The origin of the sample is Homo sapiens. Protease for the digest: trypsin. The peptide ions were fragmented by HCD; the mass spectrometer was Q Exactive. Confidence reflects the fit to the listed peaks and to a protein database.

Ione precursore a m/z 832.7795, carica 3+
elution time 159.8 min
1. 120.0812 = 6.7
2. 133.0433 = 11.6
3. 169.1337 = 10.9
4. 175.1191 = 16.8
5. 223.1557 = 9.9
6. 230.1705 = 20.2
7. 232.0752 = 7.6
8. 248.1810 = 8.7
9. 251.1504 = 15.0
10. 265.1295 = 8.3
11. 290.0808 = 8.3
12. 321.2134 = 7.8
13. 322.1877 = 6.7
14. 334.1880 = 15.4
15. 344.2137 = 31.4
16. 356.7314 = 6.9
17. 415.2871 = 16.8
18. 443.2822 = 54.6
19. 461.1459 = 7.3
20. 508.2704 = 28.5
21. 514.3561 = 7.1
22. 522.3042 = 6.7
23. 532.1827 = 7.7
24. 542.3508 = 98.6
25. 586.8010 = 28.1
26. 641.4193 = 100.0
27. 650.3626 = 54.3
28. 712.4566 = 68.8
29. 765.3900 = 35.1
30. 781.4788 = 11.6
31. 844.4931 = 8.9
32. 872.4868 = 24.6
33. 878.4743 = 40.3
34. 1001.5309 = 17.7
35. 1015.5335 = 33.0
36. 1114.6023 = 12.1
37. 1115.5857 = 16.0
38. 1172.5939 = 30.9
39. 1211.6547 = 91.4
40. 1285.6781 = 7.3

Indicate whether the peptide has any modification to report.
Modified: yes (a TMT 6/10/11-plex tag on the N-terminus and carbamidomethylation on C6).

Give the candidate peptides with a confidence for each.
{"(+229.16)-NVVVAC(+57.02)ENGLPVHLDQSIFR": "confident, 99%"}

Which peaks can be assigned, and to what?
175.1191 is y1, 322.1877 is y2, 522.3042 is y4, 650.3626 is y5, 765.3900 is y6, 878.4743 is y7, 1015.5335 is y8, 508.2704 is y8^2, 1114.6023 is y9, 1211.6547 is y10, 344.2137 is b1, 443.2822 is b2, 542.3508 is b3, 641.4193 is b4, 712.4566 is b5, 872.4868 is b6, 1001.5309 is b7, 1172.5939 is b9, 1285.6781 is b10, 415.2871 is a2, 514.3561 is a3, 844.4931 is a6, 223.1557 is internal-HL-CO, 232.0752 is internal-AC(+57.02), 251.1504 is internal-HL, 290.0808 is internal-C(+57.02)E, 334.1880 is internal-PVH, 461.1459 is internal-C(+57.02)ENG, 120.0812 is imm F, 133.0433 is imm C(cam), 230.1705 is tag ion

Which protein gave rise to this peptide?
Angiogenin (ANG, P03950), residues 126 to 145.

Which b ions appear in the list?
b1, b2, b3, b4, b5, b6, b7, b9 and b10.

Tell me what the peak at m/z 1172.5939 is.
The m/z 1172.5939 peak is b9, meaning the first 9 residues (NVVVACENG), charge 1+.